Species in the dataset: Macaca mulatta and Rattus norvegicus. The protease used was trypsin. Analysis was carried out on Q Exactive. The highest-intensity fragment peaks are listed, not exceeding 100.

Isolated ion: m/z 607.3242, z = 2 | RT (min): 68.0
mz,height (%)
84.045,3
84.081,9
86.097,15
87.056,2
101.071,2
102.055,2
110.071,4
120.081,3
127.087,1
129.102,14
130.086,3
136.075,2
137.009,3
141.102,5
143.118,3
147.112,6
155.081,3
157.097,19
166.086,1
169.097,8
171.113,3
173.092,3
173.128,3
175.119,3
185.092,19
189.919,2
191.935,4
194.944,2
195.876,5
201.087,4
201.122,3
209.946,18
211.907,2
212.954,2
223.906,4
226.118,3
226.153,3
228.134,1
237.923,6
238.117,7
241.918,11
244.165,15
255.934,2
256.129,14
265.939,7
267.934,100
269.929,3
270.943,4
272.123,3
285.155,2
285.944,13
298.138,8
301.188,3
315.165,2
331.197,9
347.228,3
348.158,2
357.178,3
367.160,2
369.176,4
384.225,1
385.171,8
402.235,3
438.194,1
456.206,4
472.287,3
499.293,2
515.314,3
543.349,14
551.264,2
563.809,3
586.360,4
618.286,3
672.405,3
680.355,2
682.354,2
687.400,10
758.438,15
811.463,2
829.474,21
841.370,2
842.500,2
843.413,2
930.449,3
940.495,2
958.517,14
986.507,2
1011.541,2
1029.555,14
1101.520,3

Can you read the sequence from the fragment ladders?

Precursor record: m/z 607.3242 | charge 2+ | neutral mass 1212.634 Da.

y series, read from the C-terminus, starting from water plus a proton (19.018):
y1 147.112: +128.094 = K
y2 244.165: +97.053 = P
y3 331.197: +87.032 = S
y4 402.235: +71.038 = A
y5 515.314: +113.079 = L/I
y6 586.360: +71.046 = A
y7 687.400: +101.040 = T
y8 758.438: +71.038 = A
y9 829.474: +71.036 = A
y10 958.517: +129.043 = E
y11 1029.555: +71.038 = A
Remaining mass between the last y ion and MH+: 184.09 = tentatively P + S, order unknown

Reading the b ions from the N-terminus, with a proton (1.007) as the start:
b2 185.092: +184.085 = tentatively P + S, order unknown
b3 256.129: +71.037 = A
b4 385.171: +129.042 = E
b5 456.206: +71.035 = A

Result: [184.085 Da]AEAATALASPK, incomplete where a mass is shown. Mass does not tell L from I, so L stands for either.

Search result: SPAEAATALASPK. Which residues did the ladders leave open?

184.085 Da is SP, whose residues add up to 184.085.
Its calculated mass is 1212.635 Da, and the precursor gives 1212.634.

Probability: 99%
Fragment ions:
147.112 y1
244.165 y2
331.197 y3
402.235 y4
515.314 y5
586.360 y6
687.400 y7
758.438 y8
829.474 y9
958.517 y10
1029.555 y11
563.809 y12 2+
185.092 b2
256.129 b3
385.171 b4
456.206 b5
129.102 y1-H2O
130.086 y1-NH3
226.153 y2-H2O
384.225 y4-H2O
811.463 y9-H2O
1011.541 y11-H2O
238.117 b3-H2O
367.160 b4-H2O
438.194 b5-H2O
157.097 a2
228.134 a3
357.178 a4
272.123 int AEA
298.138 int PAE
315.165 int AATA
369.176 int PAEA
84.045 E-H2O immonium
84.081 K-NH3 immonium
86.097 L/I immonium
102.055 E immonium
Further peaks fit a co-eluting peptide: IGNSYFKEEK, 2+, precursor 607.81. Ions: b2 171.113, b3 285.155, y5 680.355, y7 930.449, y9 1101.520